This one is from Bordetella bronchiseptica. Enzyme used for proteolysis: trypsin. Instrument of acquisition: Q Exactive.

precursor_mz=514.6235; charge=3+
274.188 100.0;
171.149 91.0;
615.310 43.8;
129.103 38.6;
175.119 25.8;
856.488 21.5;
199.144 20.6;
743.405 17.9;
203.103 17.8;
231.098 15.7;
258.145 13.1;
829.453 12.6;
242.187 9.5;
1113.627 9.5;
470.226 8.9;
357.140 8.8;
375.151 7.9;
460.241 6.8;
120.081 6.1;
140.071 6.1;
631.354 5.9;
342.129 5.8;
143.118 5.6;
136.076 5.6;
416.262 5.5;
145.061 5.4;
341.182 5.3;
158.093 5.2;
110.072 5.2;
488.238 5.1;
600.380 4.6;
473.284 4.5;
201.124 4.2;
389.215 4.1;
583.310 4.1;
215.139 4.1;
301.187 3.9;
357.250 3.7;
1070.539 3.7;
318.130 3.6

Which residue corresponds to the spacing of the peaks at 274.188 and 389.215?
Here the gap is 115.027, a match for aspartate (D) with its residue mass of 115.027.

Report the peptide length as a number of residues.
14 amino acid residues.

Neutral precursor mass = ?
Applying (m/z − 1.00728) × 3 yields 1540.849 Da.

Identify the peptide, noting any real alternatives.
- VVTESGILKPEDVR [99%]

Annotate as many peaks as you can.
145.061 -> SG internal, 158.093 -> y1-NH3, 171.149 -> a2, 175.119 -> y1, 199.144 -> b2, 201.124 -> VT internal, 203.103 -> TE-CO internal, 231.098 -> TE internal, 242.187 -> LK internal, 258.145 -> SGI internal, 274.188 -> y2, 318.130 -> TES internal, 342.129 -> PED internal, 375.151 -> TESG internal, 389.215 -> y3, 470.226 -> KPED internal, 615.310 -> y5, 743.405 -> y6, 856.488 -> y7, 1113.627 -> y10

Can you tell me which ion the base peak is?
m/z: 274.188 | Ion: y2 | Description: the last 2 residues (VR), charge 1+

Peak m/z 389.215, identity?
At m/z 389.215 the ion is y3, which denotes the last 3 residues (DVR), charge 1+.

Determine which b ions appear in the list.
b2.